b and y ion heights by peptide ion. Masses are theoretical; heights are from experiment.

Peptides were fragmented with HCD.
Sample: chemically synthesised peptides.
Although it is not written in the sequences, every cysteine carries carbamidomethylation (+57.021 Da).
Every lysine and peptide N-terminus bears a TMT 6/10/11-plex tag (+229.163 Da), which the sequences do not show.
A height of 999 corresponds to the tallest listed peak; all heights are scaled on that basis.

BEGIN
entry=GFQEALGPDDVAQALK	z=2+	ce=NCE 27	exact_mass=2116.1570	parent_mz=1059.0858
m/e          I(rel)       Ion
287.192      130          b1
376.276      759          y1
434.260      240          b2
489.360      400          y2
560.397      410          y3
562.319      320          b3
688.456      280          y4
691.361      739          b4
759.493      320          y5
762.398      919          b5
858.561      450          y6
875.482      999          b6
932.504      519          b7
973.588      340          y7
1029.557     20           b8
1088.615     40           y8
1144.584     280          b9
1185.668     360          y9
1242.689     789          y10
1259.611     440          b10
1355.773     270          y11
1358.679     160          b11
1426.810     220          y12
1429.716     140          b12
1555.853     80           y13
1557.775     130          b13
1628.812     110          b14
1683.911     30           y14
1741.896     100          b15
1830.980     10           y15
END

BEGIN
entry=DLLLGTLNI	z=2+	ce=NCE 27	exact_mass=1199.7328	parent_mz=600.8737
m/e          I(rel)       Ion
132.102      60           y1
246.145      829          y2
359.229      110          y3
571.365      450          b3
684.449      699          b4
741.471      430          b5
842.518      999          b6
955.603      719          b7
1069.646     160          b8
END

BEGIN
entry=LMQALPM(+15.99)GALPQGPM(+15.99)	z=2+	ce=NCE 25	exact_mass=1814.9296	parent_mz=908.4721
m/e          I(rel)       Ion
166.053      20           y1
263.106      210          y2
320.127      320          y3
343.254      10           b1
448.186      20           y4
474.295      10           b2
545.239      999          y5
602.353      20           b3
658.323      70           y6
673.390      40           b4
786.474      370          b5
1030.470     60           y10
1087.584     10           b8
1158.621     90           b9
1271.705     360          b10
1496.817     30           b12
1553.838     20           b13
END